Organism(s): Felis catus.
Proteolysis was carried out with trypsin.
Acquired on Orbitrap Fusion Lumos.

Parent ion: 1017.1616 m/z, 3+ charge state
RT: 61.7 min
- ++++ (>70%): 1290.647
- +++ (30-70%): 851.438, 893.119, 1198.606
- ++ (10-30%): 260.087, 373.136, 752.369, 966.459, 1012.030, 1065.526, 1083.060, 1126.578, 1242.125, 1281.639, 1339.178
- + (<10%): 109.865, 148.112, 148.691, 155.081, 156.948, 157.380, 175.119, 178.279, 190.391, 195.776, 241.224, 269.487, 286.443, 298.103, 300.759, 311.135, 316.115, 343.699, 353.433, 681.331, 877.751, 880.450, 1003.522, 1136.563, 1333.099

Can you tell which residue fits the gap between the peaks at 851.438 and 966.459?
The peaks are 115.021 apart, matching aspartate (D) with residue mass 115.027.

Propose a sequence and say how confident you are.
- [+42.0106]-ASDGPPSGSSAAPRPLHSAQAVDVASASNFR | secure

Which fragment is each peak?
1290.647 y26²⁺, 851.438 y8, 1198.606 y24²⁺, 1242.125 y25²⁺, 1012.030 y19²⁺, 1083.060 y21²⁺, 966.459 y9, 260.087 internal-SDG, 1281.639 y26-H2O²⁺, 373.136 b4, 1065.526 y10, 1339.178 y27²⁺, 752.369 y7, 1126.578 y22²⁺, 1136.563 y11, 1003.522 y19-NH3²⁺, 681.331 y6, 298.103 b3-H2O, 316.115 b3, 175.119 y1, 155.081 internal-GP

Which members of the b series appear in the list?
b3 and b4.

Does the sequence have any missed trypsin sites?
Missed sites: 0.

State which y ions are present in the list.
y1, y6, y7, y8, y9, y10, y11, y19, y21, y22, y24, y25, y26 and y27.